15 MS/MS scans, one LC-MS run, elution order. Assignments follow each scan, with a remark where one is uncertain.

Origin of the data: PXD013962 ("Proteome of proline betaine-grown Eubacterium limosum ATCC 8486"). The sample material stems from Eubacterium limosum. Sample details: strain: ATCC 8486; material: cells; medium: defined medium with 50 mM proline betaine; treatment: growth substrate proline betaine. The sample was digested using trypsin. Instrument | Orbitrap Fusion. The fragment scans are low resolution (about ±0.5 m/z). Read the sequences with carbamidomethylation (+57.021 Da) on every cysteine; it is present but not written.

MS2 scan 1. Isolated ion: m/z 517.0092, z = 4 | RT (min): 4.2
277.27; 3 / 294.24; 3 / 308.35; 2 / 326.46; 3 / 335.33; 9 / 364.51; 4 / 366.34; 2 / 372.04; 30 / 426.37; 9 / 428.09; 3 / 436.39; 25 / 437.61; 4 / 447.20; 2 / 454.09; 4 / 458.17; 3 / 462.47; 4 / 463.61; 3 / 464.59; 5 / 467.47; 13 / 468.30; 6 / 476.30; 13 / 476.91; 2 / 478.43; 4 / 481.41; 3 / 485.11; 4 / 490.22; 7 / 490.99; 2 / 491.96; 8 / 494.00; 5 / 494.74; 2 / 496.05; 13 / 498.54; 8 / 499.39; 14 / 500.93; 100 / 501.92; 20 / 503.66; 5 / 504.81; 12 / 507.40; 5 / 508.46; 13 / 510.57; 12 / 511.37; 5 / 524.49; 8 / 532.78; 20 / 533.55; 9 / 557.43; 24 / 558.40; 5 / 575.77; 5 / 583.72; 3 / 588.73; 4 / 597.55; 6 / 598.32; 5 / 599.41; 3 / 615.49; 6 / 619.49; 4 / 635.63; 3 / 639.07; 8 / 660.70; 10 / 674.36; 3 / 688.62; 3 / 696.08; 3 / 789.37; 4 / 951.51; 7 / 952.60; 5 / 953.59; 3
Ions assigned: -
Match: no peptide assigned

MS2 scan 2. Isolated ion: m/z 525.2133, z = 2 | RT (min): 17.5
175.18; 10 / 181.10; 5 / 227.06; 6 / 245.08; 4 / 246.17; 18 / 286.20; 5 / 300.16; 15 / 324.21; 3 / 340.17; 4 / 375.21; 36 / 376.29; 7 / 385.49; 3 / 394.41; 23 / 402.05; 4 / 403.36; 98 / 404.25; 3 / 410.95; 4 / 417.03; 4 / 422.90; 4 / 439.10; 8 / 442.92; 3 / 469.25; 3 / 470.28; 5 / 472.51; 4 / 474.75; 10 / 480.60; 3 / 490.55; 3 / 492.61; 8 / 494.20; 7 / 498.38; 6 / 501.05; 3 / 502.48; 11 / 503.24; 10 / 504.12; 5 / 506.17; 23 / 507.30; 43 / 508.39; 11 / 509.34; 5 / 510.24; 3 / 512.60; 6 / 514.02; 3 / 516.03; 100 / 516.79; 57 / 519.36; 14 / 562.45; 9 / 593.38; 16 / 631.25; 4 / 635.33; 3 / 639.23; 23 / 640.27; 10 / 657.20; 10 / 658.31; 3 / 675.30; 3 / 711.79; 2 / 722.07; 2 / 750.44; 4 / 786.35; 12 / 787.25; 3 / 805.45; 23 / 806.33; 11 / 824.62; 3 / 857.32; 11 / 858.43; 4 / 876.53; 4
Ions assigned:
175.18 → y1 +R
246.17 → y2 +A
375.21 → y3 +E
506.17 → y4 +M
593.38 → y5 +S
805.45 → y7 +PD
403.36 → y7++
245.08 → b2 +ED
675.30 → b6
227.06 → b2-H2O
324.21 → b3-H2O
439.10 → b4-H2O
657.20 → b6-H2O
786.35 → b7-H2O
857.32 → b8-H2O
516.03 → precursor-H2O++
376.29 → y3 iso1
658.31 → b6-H2O iso1
787.25 → b7-H2O iso1
806.33 → y7 iso1
858.43 → b8-H2O iso1
Match: EDPDSMEAR (strong, 95%)

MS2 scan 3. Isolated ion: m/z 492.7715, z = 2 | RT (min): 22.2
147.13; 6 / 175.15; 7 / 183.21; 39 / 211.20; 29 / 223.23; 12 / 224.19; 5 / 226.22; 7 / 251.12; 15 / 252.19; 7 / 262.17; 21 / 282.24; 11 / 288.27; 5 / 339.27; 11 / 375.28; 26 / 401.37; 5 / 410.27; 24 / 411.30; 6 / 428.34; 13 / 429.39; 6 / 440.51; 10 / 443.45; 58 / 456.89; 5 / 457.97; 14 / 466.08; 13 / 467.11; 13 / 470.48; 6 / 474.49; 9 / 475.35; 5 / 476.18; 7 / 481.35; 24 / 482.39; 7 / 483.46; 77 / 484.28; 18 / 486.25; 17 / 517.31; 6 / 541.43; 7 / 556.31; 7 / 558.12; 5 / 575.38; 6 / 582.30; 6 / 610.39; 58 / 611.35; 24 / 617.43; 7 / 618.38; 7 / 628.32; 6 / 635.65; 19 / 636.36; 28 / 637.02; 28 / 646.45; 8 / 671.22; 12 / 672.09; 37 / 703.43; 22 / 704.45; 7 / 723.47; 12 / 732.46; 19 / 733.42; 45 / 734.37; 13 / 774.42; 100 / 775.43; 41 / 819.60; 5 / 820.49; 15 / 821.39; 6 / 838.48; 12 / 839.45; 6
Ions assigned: -
Match: not identified

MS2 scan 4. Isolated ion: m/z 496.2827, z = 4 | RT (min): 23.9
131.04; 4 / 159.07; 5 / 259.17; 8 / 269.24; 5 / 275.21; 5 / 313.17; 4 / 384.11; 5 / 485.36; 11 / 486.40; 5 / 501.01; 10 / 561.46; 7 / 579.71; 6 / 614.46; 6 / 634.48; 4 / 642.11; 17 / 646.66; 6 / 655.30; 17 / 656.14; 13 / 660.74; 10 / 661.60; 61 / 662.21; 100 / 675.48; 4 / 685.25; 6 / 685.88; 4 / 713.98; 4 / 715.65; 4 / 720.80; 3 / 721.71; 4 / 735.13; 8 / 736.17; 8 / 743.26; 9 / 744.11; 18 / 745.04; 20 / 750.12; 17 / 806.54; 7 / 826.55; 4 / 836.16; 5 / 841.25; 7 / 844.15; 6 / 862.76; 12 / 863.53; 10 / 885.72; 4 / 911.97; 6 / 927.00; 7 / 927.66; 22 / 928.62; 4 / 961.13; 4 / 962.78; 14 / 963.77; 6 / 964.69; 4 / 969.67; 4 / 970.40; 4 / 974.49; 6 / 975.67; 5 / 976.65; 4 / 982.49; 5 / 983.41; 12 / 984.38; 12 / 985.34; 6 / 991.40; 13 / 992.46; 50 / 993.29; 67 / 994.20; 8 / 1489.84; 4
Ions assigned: -
Match: unassigned

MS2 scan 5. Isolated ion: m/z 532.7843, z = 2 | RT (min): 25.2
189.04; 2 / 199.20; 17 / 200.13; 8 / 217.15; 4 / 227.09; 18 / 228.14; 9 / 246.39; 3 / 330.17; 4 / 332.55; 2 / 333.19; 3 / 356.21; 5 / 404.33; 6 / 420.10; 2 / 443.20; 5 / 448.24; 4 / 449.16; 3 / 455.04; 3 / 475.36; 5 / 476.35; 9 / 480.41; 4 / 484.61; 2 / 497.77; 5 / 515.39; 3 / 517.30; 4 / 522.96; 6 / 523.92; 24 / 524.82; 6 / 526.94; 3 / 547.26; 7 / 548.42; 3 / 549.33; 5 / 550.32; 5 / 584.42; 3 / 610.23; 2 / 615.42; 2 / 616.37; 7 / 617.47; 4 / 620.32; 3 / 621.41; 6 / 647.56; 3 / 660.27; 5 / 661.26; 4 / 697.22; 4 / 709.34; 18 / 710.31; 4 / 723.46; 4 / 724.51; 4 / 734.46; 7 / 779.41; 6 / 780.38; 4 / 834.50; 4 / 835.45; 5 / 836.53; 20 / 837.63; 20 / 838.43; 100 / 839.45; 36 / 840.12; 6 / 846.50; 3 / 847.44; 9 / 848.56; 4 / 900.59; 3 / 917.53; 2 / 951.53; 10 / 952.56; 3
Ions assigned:
333.19 → y3 +SVK
709.34 → y6 +NDF
838.43 → y7 +E
951.53 → y8 +L
476.35 → y8++
227.09 → b2 +IL
356.21 → b3 +E
199.20 → a2
523.92 → precursor-H2O++
710.31 → y6 iso1
839.45 → y7 iso1
952.56 → y8 iso1
Match: ILENDFSVK (strong, 85%) or something else (very weak, 15%)

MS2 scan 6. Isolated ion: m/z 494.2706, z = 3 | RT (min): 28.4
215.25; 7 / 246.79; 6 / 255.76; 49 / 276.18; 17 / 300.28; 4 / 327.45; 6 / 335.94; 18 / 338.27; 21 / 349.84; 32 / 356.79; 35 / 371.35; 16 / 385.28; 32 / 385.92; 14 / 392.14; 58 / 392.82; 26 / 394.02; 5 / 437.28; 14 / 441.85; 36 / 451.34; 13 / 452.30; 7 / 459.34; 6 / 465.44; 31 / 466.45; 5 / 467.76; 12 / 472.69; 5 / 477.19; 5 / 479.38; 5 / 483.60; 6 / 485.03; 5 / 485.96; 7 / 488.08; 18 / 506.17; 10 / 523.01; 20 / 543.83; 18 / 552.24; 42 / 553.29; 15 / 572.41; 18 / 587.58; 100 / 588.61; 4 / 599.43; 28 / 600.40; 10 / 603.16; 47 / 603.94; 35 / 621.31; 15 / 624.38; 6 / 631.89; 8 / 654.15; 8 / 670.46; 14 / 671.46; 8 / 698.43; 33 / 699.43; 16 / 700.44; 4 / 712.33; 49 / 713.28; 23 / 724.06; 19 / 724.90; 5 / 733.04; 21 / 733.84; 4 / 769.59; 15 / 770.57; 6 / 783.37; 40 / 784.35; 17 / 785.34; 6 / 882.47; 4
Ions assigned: -
Match: no peptide assigned

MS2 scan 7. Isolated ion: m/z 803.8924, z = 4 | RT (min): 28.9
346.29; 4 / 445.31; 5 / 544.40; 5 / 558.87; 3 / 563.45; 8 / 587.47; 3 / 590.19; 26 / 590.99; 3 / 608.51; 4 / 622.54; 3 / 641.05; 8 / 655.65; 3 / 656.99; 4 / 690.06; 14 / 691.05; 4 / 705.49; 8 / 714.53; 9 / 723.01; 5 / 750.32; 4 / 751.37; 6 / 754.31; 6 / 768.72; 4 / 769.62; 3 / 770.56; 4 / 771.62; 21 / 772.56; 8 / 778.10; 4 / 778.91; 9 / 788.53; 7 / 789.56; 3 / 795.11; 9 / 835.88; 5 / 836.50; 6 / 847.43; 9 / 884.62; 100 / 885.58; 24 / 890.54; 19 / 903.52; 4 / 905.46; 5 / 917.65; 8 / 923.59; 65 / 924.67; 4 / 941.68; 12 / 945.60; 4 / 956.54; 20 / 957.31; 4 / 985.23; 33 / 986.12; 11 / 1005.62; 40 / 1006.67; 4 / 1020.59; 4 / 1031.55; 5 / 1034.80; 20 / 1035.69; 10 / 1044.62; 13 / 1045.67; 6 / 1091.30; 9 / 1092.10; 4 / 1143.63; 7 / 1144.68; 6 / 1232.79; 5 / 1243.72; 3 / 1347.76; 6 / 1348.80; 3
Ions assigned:
714.53 → y13++
1034.80 → y20++
1243.72 → b12
754.31 → b8-H2O
884.62 → b18-H2O++
778.91 → y14++ or b16++
941.68 → b19-H2O++ or y8
985.23 → b20-H2O++ or y19++
Match: LGSSVLSQWADVGIAATENSGIDHMNIDPSK (strong, 90%) or TPFVVEDDKIVSNPEYGATMINTEKEER selected as M+1 (very weak, 5%)
The fragments do not clearly separate these candidates.

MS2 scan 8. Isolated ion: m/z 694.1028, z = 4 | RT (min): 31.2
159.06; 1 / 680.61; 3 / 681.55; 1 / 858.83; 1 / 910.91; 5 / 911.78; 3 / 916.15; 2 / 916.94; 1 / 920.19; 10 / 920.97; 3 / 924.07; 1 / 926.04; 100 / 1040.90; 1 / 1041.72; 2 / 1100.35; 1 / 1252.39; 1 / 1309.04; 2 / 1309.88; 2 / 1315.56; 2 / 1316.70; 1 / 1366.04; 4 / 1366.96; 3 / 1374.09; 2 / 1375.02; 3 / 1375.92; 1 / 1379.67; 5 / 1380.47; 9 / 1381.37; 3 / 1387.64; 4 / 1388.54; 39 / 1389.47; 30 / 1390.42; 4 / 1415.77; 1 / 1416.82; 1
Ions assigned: -
Match: no peptide assigned

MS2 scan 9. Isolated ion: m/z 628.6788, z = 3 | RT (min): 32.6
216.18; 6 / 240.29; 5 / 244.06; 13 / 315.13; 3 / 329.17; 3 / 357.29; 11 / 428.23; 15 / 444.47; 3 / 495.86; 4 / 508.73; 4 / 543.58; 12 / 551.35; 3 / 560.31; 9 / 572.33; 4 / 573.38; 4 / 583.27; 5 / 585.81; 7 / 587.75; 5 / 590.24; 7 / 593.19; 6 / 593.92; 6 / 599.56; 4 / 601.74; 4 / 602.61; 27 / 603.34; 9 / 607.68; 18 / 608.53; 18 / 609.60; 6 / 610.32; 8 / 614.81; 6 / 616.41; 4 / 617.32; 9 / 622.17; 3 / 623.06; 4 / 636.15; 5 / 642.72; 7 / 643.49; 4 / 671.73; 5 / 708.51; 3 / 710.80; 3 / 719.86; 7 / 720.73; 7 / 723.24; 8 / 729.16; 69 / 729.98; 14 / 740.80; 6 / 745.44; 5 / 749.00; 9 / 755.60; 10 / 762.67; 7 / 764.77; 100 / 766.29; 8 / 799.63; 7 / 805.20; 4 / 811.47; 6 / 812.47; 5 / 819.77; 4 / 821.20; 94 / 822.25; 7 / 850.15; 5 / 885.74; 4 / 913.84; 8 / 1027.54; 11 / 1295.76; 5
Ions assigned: -
Match: none found

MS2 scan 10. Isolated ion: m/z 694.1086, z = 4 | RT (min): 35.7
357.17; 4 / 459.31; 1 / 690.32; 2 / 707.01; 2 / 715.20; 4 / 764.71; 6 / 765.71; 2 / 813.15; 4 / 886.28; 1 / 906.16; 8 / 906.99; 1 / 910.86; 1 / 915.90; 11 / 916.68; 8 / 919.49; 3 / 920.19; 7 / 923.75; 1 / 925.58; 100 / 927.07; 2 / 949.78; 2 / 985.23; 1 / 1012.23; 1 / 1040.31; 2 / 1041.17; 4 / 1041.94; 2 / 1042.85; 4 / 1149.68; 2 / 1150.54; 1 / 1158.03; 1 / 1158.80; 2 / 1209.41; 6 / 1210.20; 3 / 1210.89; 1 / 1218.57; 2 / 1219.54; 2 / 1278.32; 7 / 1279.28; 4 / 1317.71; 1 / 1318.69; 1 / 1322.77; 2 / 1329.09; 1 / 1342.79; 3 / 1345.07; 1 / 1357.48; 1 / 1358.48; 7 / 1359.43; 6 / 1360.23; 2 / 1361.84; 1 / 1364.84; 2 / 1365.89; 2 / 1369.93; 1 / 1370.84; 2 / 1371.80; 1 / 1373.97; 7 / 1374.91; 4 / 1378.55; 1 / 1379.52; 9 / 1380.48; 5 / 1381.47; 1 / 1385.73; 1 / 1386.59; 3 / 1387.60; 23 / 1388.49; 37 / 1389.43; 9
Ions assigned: -
Match: none found

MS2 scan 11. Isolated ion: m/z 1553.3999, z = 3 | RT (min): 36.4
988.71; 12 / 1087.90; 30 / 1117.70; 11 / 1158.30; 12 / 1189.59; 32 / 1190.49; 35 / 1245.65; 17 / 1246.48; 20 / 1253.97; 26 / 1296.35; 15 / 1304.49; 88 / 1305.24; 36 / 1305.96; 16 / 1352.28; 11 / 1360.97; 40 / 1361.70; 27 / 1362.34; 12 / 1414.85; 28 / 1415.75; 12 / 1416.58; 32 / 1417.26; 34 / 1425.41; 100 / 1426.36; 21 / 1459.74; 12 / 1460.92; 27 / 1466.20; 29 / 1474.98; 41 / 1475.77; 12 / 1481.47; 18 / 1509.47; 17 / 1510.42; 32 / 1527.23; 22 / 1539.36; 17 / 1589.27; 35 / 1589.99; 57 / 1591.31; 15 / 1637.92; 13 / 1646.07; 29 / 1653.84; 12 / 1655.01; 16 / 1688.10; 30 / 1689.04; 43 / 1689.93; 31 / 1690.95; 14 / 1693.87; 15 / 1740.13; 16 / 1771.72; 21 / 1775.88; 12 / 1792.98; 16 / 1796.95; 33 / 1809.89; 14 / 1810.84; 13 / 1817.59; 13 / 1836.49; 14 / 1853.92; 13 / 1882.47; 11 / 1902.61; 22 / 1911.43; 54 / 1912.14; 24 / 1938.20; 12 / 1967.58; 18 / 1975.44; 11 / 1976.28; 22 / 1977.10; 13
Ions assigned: -
Match: unidentified

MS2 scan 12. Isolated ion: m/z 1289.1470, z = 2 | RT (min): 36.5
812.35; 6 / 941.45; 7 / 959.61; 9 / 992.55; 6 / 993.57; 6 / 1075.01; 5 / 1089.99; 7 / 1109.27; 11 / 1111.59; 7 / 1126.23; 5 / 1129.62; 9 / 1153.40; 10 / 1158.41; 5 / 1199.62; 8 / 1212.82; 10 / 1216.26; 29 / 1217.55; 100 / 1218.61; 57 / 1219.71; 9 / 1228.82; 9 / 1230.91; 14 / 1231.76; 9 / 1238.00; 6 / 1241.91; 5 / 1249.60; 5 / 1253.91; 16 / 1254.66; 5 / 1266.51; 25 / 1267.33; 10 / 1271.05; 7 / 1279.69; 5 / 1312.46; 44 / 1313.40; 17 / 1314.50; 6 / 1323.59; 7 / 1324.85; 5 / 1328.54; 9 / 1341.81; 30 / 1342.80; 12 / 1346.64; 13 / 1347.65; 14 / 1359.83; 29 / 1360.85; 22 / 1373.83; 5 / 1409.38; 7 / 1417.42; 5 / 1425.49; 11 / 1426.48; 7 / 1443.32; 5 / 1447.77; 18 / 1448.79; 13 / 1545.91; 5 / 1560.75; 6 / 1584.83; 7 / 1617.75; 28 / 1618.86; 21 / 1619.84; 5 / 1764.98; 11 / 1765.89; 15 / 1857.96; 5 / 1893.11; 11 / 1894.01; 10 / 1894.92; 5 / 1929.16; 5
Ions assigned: -
Match: not identified

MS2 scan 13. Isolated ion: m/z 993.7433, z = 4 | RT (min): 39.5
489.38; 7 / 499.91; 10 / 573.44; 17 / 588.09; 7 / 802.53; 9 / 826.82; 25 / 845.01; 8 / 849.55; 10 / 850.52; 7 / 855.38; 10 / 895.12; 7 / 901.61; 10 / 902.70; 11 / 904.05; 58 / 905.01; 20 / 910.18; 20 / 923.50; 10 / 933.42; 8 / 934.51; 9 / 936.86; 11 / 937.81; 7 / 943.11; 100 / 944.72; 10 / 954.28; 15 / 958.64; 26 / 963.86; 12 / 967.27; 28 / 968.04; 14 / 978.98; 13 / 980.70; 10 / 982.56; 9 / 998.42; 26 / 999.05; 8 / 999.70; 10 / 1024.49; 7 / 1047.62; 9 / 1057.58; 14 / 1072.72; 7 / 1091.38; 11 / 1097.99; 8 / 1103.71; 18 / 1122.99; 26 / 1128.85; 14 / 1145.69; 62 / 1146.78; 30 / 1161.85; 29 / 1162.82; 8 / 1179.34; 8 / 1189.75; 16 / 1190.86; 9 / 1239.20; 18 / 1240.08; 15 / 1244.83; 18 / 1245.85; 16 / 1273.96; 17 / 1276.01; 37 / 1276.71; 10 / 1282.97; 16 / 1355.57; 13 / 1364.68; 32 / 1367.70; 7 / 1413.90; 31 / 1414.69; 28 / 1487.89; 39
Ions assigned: -
Match: no peptide assigned

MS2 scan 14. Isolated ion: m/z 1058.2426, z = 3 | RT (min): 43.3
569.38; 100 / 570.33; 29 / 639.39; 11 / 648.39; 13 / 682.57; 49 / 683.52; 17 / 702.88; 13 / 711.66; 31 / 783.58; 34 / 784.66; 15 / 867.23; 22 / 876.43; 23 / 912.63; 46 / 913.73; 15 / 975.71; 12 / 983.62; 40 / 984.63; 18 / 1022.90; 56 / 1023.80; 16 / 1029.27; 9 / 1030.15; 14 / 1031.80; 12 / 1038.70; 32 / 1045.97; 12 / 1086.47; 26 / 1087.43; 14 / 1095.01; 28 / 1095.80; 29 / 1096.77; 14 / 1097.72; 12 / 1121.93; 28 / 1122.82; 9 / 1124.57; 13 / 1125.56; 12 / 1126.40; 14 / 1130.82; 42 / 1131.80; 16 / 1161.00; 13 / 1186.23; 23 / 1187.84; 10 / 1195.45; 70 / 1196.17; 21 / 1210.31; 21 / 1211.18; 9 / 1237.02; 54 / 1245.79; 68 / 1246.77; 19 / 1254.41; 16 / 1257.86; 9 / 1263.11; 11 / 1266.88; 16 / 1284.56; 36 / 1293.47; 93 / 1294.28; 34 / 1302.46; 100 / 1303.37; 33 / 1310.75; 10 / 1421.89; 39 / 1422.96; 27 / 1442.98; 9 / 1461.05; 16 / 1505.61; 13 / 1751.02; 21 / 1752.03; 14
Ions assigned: -
Match: unidentified

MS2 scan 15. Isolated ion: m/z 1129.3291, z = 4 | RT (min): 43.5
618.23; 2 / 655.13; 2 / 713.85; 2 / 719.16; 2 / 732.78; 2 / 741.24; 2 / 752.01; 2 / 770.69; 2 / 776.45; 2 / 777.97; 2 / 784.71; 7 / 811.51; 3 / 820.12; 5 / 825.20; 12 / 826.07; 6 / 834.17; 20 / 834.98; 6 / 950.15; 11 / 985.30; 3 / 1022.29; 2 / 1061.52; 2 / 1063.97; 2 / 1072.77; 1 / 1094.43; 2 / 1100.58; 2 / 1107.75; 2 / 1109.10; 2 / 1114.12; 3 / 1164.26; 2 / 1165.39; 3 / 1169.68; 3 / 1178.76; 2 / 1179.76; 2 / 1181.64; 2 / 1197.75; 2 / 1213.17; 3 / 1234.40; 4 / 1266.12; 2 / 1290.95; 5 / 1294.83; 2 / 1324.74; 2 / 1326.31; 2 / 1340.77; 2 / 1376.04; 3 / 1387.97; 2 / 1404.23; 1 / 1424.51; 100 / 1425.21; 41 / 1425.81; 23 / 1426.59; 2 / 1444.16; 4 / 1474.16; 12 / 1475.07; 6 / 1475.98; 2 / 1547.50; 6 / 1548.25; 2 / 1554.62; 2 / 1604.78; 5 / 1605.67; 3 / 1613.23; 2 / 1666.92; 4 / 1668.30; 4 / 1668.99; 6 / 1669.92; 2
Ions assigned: -
Match: not identified